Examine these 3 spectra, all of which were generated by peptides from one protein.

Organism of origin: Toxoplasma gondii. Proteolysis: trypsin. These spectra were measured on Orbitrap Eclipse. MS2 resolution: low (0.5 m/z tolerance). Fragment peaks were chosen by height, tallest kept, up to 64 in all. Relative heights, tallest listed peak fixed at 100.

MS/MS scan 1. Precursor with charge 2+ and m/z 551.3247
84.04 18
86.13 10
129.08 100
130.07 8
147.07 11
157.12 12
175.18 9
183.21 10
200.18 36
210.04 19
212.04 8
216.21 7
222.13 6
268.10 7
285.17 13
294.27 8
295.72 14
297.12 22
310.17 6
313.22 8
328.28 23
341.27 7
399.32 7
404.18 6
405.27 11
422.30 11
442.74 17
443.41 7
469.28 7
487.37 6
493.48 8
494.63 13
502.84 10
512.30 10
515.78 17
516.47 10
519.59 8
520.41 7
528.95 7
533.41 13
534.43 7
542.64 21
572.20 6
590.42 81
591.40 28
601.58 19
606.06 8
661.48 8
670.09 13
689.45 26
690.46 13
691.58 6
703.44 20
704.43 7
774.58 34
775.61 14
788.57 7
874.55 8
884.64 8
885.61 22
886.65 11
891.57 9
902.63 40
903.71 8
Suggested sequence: AKQALPAQFK
Conf.: secure, 99%
Fragment matches:
ion	m/z
immonium L/I	86.13
y1-H2O	129.08
y1	147.07
b2-NH3	183.21
b2	200.18
y2	294.27
y5++	295.72
b3-H2O	310.17
b3	328.28
b4	399.32
y3-NH3	405.27
y3	422.30
y4	493.48
b5	512.30
p-H2O++	542.64
y5	590.42
y6	703.44
y6 M+1	704.43
y7	774.58
y7 M+1	775.61
y8	902.63
y8 M+1	903.71

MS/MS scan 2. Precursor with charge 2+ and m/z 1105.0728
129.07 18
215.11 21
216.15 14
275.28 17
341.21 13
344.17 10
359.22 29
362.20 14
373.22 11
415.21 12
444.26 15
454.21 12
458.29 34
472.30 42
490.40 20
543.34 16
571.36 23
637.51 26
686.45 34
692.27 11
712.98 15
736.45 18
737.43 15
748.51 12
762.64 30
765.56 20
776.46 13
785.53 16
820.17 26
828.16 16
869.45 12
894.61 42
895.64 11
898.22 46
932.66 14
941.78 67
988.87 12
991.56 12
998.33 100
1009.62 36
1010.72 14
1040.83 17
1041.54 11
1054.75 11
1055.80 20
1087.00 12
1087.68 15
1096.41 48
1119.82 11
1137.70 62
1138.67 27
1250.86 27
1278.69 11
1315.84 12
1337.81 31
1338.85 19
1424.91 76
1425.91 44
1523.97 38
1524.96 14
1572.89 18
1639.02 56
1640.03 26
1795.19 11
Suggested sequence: VDISGVDVSSIKDEQFGASKK
Conf.: secure, 99%
Fragment matches:
ion	m/z
b2	215.11
y2	275.28
y3	362.20
b4	415.21
a5	444.26
b5-H2O	454.21
b5	472.30
y5	490.40
a6	543.34
b6	571.36
y6	637.51
b7	686.45
y13++	712.98
y7-NH3	748.51
y14++	762.64
y7	765.56
b8	785.53
y15++	820.17
y8	894.61
y8 M+1	895.64
y17++	898.22
y18-H2O++	932.66
y18++	941.78
y9-H2O	991.56
y19++	998.33
y9	1009.62
y9 M+1	1010.72
y20++	1055.80
p-H2O++	1096.41
y10	1137.70
y10 M+1	1138.67
y11	1250.86
b13	1315.84
y12	1337.81
y12 M+1	1338.85
y13	1424.91
y13 M+1	1425.91
y14	1523.97
y14 M+1	1524.96
b15	1572.89
y15	1639.02
y15 M+1	1640.03

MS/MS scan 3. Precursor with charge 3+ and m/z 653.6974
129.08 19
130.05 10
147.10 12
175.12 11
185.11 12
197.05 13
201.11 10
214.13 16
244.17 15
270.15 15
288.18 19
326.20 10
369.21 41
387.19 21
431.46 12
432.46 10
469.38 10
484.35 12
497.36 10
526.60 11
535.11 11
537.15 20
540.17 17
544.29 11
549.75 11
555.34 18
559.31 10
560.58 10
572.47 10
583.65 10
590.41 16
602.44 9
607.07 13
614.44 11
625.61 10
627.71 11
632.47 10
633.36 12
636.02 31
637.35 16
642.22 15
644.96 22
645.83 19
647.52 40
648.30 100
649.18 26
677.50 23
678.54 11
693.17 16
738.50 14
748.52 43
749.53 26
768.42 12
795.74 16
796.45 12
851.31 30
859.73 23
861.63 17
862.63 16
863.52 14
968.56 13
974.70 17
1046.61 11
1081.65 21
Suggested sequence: QLQDSVDKALLASLSKDK
Conf.: secure, 99%
Fragment matches:
ion	m/z
y1	147.10
y8++	431.46
b10++	549.75
b5-NH3	555.34
b5 or y5-H2O	572.47
y5	590.41
y12-H2O++	636.02
b12++	642.22
y12++	644.96
y6	677.50
y6 M+1	678.54
y7	748.52
y7 M+1	749.53
b7-H2O	768.42
y15++	795.74
y16++	859.73
y8	861.63
y9	974.70

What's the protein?
Ribosomal protein RPL6 (RPL6, S8EXW9).

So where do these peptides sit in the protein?
VDISGVDVSSIKDEQFGASKK (187-207), AKQALPAQFK (232-241), QLQDSVDKALLASLSKDK (242-259).

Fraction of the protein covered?
49 out of 282 residues (17%).